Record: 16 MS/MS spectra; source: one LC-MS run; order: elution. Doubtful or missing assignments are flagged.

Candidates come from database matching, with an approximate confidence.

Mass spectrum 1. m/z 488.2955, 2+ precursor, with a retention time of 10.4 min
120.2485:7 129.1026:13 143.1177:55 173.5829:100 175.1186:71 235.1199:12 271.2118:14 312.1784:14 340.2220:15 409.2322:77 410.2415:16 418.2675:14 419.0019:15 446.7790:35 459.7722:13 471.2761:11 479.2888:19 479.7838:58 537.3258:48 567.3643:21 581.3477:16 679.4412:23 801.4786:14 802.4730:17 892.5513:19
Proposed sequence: unidentified
Observed mass: 974.576 Da

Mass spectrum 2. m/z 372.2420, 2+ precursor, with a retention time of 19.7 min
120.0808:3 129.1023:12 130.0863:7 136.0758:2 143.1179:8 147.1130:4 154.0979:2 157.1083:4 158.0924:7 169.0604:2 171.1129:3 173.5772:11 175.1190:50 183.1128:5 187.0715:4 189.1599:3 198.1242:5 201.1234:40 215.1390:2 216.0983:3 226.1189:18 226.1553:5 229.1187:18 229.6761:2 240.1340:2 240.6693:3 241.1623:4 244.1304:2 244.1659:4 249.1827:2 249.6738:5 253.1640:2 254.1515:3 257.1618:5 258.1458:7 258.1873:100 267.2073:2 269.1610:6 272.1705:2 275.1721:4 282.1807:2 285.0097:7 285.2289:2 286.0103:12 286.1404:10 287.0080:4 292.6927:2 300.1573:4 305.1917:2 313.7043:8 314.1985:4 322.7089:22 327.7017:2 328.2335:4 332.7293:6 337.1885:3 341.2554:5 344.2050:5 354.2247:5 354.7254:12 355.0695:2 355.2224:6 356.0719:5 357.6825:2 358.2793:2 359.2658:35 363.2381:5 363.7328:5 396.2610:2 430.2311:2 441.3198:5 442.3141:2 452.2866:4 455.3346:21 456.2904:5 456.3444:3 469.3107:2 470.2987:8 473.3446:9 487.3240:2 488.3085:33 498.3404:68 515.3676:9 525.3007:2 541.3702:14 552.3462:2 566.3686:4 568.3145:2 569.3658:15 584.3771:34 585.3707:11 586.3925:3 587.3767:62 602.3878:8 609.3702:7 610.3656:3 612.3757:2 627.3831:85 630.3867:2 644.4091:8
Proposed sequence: none found
Observed mass: 742.469 Da

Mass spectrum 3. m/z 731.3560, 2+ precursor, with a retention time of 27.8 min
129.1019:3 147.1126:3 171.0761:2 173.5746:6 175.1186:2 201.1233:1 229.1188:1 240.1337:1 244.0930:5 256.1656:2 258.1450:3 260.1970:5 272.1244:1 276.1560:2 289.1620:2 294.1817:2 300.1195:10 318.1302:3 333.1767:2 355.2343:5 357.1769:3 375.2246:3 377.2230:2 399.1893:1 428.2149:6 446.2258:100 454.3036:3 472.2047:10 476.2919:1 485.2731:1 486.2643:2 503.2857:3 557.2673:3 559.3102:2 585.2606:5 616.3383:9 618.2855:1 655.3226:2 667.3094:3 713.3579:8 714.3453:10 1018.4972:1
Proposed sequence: unidentified
Observed mass: 1460.697 Da

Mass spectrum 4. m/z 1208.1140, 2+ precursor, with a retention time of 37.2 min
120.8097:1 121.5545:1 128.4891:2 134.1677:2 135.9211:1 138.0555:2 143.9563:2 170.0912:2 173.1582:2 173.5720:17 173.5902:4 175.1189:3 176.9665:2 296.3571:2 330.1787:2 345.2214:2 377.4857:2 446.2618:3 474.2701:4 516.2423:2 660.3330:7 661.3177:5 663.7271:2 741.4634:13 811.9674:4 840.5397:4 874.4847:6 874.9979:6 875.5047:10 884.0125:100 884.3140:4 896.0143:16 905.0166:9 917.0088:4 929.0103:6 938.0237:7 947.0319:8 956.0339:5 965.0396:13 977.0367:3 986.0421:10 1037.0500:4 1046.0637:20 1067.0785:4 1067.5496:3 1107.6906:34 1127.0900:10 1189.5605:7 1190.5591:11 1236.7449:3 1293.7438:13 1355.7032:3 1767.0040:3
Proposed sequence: no peptide assigned
Observed mass: 2414.213 Da

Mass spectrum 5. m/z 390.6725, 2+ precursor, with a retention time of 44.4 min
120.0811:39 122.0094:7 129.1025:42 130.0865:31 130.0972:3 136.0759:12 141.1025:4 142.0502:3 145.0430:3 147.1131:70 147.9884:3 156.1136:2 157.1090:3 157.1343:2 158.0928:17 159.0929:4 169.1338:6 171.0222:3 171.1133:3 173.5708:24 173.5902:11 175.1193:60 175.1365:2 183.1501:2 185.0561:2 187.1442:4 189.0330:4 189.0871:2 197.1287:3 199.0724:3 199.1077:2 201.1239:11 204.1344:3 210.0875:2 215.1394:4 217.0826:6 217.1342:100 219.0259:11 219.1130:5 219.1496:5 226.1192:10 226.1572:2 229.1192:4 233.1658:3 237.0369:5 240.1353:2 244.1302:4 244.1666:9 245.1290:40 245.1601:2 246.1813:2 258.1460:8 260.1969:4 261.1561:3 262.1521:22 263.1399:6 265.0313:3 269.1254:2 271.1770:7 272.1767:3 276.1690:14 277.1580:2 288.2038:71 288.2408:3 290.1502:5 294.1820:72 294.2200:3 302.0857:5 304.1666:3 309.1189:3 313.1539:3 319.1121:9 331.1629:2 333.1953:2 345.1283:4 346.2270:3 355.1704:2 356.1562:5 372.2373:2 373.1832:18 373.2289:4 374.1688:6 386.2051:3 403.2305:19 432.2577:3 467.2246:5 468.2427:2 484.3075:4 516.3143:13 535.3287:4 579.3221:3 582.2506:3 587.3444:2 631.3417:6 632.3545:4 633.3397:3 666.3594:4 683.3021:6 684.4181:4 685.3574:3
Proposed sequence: unidentified
Observed mass: 779.330 Da

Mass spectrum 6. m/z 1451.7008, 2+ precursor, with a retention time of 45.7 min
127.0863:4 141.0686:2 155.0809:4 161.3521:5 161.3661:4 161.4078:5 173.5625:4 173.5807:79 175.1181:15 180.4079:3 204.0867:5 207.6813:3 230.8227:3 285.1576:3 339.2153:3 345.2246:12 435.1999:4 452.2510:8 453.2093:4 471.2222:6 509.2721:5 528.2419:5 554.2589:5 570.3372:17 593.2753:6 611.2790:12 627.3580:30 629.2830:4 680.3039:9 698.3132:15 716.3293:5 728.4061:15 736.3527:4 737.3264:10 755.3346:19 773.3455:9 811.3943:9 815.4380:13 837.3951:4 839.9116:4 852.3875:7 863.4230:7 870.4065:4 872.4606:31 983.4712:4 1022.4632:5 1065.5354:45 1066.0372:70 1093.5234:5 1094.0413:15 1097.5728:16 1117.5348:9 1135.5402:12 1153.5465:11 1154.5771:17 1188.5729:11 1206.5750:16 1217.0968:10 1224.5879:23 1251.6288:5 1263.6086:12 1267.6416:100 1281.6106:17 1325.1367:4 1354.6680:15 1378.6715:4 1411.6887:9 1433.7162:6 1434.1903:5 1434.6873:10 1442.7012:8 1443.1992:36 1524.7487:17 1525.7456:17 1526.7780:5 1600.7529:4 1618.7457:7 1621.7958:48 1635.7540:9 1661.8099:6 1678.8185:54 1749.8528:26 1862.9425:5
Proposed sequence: unassigned
Observed mass: 2901.387 Da

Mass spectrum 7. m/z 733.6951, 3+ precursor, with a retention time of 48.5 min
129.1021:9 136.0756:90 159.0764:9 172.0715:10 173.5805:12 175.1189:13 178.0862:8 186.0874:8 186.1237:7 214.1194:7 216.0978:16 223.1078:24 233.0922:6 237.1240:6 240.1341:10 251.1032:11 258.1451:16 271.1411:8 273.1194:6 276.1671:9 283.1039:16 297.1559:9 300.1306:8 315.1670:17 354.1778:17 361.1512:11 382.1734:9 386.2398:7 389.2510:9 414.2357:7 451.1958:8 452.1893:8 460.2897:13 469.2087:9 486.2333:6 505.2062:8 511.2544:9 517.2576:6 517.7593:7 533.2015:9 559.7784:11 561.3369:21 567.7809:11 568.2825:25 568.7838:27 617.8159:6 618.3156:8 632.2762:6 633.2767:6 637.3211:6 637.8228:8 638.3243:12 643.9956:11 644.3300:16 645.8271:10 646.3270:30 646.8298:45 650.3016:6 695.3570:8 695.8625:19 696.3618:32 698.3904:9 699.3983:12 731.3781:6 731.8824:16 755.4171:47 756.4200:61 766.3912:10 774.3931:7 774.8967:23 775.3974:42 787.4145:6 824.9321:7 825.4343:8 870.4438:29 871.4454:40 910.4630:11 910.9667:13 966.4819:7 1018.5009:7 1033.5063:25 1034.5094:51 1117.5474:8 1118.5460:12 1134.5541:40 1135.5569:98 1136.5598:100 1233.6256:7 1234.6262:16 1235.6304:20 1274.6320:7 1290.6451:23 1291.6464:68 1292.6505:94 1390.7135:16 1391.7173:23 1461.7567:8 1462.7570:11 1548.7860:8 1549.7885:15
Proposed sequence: none found
Observed mass: 2198.063 Da

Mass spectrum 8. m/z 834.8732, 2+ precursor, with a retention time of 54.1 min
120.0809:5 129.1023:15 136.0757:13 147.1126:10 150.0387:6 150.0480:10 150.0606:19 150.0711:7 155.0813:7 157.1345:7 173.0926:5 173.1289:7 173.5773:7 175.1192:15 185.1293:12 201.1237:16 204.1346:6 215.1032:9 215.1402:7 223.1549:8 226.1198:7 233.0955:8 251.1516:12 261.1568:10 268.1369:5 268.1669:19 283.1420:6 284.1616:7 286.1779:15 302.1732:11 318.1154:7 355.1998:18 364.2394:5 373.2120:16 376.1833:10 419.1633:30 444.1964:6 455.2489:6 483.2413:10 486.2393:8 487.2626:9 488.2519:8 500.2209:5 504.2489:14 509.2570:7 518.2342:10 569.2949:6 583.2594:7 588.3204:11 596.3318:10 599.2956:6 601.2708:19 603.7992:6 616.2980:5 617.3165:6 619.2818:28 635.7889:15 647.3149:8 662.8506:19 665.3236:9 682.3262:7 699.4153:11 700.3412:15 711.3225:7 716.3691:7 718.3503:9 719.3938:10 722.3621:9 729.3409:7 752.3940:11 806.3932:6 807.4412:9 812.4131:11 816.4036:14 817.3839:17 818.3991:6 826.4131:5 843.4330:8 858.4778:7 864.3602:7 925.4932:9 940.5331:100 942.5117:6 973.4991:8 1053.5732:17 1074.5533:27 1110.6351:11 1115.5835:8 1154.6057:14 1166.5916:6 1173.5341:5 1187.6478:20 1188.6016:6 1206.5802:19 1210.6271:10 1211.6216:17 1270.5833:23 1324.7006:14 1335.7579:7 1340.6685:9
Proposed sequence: none found
Observed mass: 1667.732 Da

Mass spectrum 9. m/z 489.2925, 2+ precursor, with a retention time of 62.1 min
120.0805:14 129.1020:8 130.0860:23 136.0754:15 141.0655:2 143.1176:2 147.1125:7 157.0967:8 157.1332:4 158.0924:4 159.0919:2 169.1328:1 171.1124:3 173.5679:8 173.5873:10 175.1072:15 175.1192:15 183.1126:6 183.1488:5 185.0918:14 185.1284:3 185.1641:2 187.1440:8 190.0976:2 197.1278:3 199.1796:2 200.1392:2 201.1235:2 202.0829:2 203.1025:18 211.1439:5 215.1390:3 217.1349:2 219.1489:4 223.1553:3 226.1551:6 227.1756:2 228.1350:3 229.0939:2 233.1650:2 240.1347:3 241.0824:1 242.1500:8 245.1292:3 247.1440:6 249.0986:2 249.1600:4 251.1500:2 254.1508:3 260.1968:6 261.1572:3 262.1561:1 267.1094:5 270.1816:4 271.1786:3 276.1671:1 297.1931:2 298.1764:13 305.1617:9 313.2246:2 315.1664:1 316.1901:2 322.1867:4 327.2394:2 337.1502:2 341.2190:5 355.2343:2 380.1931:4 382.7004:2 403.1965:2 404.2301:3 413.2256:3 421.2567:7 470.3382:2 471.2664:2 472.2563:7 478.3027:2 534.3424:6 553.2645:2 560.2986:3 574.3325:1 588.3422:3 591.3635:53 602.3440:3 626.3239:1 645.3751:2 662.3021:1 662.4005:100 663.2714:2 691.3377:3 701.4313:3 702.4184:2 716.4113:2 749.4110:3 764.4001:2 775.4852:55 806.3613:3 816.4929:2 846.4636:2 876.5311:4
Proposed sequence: no reliable match
Observed mass: 976.570 Da

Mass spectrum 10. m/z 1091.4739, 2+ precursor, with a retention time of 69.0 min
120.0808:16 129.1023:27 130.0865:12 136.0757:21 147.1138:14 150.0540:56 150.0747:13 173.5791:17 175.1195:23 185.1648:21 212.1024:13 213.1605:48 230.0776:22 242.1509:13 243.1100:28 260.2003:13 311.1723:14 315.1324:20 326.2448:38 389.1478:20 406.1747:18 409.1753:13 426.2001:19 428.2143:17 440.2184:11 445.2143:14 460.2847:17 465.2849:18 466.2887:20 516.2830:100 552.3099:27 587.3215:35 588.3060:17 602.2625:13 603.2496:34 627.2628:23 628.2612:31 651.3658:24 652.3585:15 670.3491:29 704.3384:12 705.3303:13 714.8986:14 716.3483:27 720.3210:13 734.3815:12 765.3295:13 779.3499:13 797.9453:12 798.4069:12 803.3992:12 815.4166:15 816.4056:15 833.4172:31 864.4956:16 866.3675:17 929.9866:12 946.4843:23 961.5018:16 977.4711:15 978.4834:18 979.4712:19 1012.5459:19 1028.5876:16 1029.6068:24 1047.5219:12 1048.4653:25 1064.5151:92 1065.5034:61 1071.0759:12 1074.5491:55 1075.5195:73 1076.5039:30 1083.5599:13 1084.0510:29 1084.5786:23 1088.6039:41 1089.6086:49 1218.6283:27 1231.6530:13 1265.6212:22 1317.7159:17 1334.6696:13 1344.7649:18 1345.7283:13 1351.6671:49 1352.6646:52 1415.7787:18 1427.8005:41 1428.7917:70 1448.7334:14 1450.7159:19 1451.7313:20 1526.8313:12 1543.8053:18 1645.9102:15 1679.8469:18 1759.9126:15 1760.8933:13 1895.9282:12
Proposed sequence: unknown
Observed mass: 2180.933 Da

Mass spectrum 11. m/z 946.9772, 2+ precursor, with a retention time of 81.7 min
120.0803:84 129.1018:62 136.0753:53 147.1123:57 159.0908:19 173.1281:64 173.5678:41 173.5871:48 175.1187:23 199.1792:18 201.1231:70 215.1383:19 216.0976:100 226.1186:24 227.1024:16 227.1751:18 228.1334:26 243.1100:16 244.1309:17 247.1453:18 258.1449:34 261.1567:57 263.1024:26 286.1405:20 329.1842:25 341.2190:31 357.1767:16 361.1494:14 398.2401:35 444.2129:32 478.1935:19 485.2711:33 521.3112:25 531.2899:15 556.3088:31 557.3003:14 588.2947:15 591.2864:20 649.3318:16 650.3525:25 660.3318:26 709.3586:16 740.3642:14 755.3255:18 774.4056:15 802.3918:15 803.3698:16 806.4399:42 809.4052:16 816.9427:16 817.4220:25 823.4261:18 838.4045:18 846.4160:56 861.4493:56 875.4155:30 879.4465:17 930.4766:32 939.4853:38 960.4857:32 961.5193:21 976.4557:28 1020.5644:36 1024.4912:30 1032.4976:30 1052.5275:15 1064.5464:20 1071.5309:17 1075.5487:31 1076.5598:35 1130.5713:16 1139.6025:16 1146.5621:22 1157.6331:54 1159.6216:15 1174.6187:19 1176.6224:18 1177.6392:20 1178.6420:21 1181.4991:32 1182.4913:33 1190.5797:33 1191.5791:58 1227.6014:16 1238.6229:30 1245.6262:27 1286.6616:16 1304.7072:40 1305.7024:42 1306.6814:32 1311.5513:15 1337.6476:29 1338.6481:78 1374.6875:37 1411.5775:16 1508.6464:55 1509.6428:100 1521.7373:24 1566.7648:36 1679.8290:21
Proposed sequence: unidentified
Observed mass: 1891.940 Da

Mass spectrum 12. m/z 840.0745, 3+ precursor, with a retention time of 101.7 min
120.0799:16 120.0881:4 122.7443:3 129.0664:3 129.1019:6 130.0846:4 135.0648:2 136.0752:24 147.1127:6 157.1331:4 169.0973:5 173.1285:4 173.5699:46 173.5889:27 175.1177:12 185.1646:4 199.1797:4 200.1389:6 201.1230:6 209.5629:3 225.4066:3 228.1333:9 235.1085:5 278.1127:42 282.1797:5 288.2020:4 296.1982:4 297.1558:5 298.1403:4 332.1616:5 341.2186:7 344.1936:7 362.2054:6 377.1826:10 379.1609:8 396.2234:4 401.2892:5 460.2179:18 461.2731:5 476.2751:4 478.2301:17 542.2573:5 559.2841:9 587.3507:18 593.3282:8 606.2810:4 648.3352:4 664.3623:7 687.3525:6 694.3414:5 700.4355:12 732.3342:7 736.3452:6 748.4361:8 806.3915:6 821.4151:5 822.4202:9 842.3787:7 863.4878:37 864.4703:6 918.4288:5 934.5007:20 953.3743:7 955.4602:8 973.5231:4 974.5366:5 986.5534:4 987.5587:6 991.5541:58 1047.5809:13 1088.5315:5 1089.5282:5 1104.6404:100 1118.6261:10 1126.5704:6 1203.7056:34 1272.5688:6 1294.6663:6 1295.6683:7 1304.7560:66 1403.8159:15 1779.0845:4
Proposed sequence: unknown
Observed mass: 2517.202 Da
Some peaks fit a peptide that may have been co-isolated: YNVTVIQYIGELLR/2 at m/z 840.97, with y1 175.1177, b2 278.1127, y2 288.2020, b3 377.1826, y3 401.2892, b4 478.2301, y5 587.3507, y6 700.4355, y8 991.5541, y9 1104.6404, y10 1203.7056, y11 1304.7560

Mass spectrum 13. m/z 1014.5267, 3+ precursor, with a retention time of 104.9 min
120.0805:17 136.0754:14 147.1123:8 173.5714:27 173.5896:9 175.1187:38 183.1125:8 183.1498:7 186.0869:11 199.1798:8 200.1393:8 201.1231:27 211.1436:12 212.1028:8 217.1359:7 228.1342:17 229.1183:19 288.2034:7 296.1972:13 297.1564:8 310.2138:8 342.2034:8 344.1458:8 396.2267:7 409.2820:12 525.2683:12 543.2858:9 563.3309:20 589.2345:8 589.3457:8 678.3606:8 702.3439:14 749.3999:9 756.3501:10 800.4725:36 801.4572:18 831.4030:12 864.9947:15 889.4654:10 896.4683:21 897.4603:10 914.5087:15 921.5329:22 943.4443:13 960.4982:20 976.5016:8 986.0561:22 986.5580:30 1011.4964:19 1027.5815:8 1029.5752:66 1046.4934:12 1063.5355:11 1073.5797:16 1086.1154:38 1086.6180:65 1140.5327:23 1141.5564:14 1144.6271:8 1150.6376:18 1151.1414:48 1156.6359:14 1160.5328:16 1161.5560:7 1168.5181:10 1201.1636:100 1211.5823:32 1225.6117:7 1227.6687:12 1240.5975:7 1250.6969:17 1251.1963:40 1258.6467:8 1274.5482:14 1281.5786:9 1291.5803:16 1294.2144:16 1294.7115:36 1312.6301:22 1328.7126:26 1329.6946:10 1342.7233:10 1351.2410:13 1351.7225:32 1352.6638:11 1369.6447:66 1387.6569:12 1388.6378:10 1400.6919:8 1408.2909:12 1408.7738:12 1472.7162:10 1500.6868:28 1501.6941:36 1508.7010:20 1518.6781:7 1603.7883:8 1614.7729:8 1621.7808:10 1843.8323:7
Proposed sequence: unassigned
Observed mass: 3040.558 Da

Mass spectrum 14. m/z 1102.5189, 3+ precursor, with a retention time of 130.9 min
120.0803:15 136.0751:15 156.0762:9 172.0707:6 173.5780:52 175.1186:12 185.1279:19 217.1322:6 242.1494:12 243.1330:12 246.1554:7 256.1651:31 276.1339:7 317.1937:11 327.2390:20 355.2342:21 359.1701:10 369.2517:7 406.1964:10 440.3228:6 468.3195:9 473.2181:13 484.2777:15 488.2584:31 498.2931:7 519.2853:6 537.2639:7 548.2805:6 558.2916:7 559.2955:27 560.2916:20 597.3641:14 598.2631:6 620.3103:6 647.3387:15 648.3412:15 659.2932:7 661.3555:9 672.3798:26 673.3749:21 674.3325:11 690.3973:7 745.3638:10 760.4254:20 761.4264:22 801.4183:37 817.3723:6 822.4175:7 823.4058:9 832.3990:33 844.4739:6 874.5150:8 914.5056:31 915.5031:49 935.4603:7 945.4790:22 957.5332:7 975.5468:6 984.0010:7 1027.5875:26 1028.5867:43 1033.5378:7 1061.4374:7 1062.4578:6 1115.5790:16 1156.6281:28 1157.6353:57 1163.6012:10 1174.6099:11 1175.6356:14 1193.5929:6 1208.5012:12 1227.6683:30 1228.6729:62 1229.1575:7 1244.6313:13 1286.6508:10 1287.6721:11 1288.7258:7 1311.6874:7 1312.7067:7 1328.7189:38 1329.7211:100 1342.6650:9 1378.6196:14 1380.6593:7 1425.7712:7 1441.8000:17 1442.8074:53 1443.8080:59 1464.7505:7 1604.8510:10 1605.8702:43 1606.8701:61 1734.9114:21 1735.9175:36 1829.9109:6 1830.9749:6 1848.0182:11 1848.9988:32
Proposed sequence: unidentified
Observed mass: 3304.535 Da

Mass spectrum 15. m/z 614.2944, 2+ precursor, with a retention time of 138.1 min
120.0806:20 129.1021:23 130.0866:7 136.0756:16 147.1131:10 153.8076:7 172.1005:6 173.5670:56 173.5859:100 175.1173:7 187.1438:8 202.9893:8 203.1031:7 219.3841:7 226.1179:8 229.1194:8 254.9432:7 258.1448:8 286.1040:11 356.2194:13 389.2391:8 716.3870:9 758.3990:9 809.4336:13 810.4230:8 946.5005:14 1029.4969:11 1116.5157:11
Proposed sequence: no peptide assigned
Observed mass: 1226.574 Da

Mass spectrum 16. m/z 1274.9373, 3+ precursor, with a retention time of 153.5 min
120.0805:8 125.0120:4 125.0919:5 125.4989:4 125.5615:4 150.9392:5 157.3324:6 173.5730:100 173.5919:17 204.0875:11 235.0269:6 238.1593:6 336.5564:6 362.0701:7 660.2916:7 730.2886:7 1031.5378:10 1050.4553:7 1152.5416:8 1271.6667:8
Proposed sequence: unassigned
Observed mass: 3821.790 Da

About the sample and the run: The sample under study is from Mus musculus. Lacrimal glands lysed in 8 M urea buffer, sonicated; 200 µg protein digested with trypsin/Lys-C on S-Trap; nanoLC (C18, 120 min gradient) on Orbitrap Fusion, DDA top-20 HCD, label-free quantitation. Experimental condition: material: lacrimal gland; strain: NOR/LtJ (NOD-derived); health: Sjögren's disease model (dry eye); time: 38 weeks of age; extract: urea lysate, S-Trap tryptic digest. Peptides were generated by digestion with trypsin. Mass spectrometer Orbitrap Fusion ETD, fragmentation HCD.